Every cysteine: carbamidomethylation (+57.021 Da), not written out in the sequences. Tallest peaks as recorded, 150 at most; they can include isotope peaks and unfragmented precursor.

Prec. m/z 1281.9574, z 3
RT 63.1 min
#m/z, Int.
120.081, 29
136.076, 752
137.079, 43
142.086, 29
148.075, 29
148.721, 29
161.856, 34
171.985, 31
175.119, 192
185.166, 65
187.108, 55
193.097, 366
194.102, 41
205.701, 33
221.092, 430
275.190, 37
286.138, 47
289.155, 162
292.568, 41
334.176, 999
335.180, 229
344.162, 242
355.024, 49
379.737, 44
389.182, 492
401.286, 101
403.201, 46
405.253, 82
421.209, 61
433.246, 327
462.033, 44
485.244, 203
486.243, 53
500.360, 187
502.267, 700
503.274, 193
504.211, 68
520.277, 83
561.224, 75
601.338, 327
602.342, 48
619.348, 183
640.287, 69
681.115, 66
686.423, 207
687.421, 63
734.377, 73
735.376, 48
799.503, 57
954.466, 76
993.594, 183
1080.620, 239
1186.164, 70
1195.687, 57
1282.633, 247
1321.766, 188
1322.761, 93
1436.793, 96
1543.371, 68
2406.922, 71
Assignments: 175.119 (y1+ +R), 401.286 (y3+ +LI), 500.360 (y4+ +V), 686.423 (y6+ +GE), 799.503 (y7+ +L), 993.594 (y9+ +GH), 1080.620 (y10+ +S), 1321.766 (y13+ +GAL), 1436.793 (y14+ +D), 221.092 (b2+ +GY), 334.176 (b3+ +L), 433.246 (b4+ +V), 520.277 (b5+ +S), 619.348 (b6+ +V), 734.377 (b7+ +D), 954.466 (b9+ +GY), 502.267 (b5-H2O+), 601.338 (b6-H2O+), 193.097 (a2+), 405.253 (a4+), 187.108 (int. VS), 136.076 (imm(Y)), 137.079 (imm(Y) 13C), 194.102 (a2+ 13C), 335.180 (b3+ 13C), 503.274 (b5-H2O+ 13C), 602.342 (b6-H2O+ 13C), 687.421 (y6+ 13C), 735.376 (b7+ 13C), 1322.761 (y13+ 13C)
Match: GYLVSVDGYMNM[Oxidation]QLANTEEYIDGALSGHLGEVLIR
Confidence: low
Other candidates: GYLVSVDGYM[Oxidation]NMQLANTEEYIDGALSGHLGEVLIR (very low)
The site of the modification is ambiguous.
Neutral mass: 3842.850 Da

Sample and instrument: Material from Homo sapiens was analysed. Enzyme: trypsin. Fragmentation: HCD.